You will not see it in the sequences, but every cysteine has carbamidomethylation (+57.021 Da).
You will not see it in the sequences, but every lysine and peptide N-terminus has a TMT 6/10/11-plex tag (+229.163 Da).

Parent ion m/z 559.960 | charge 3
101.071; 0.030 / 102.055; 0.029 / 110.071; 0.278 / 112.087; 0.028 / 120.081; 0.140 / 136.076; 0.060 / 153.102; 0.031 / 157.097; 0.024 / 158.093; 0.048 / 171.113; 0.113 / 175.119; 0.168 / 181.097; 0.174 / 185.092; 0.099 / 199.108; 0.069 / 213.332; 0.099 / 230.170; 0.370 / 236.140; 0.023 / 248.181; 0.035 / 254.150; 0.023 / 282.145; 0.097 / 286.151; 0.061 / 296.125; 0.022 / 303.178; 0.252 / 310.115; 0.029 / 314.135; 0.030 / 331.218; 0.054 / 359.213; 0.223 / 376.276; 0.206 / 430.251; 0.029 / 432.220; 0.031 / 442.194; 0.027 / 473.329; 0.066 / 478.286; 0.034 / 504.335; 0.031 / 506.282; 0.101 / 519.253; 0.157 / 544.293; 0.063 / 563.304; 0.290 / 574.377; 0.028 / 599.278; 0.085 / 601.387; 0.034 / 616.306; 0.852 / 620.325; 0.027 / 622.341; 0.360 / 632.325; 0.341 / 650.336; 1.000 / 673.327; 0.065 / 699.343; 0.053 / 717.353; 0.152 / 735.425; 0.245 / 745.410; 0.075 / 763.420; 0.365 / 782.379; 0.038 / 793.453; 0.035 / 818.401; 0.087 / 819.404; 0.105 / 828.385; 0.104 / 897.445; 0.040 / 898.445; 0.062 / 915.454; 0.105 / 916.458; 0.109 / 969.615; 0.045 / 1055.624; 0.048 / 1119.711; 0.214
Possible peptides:
1. EFGSLPTTPSEQR (99%)
Mods: only the fixed ones
Molecular formula: C70[13C]4H117N18[15N]O25
Bond coverage: 12 of 12
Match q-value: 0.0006
Source protein: Syntaxin-7 (STX7, O15400)
Protein positions: 72-84
Organism: Homo sapiens
Measured neutral mass: 1676.858 Da
Peak identities: 175.12 is y1, 303.18 is y2, 432.22 is y3, 519.25 is y4, 616.31 is y5, 717.35 is y6, 818.40 is y7, 915.45 is y8, 359.21 is b1, 506.28 is b2, 563.30 is b3, 650.34 is b4, 763.42 is b5, 158.09 is y1-NH3, 286.15 is y2-NH3, 599.28 is y5-NH3, 699.34 is y6-H2O, 897.45 is y8-H2O, 632.33 is b4-H2O, 745.41 is b5-H2O, 331.22 is a1, 478.29 is a2, 622.34 is a4, 735.43 is a5, 157.10 is int. PS-CO, 171.11 is int. PT-CO, 181.10 is int. PT-H2O, 185.09 is int. PS, 199.11 is int. PT, 296.13 is int. PSE-H2O, 314.14 is int. PSE, 442.19 is int. PSEQ, 101.07 is imm. Q, 102.06 is imm. E, 112.09 is imm. R-NH3, 120.08 is imm. F, 230.17 is tag ion, 916.46 is y8 isotope

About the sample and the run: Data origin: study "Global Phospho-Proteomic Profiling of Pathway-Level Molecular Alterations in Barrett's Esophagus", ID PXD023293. The origin of the sample is Homo sapiens. The sample: material: esophageal biopsy; multiplexed: Barrett's esophagus, paired adjacent normal and non-Barrett's control biopsies. Digestion was done with trypsin. The peptides were measured on Q Exactive HF-X. Peaks come from MaxQuant's processed lists, in which most multiply charged fragments are given as 1+.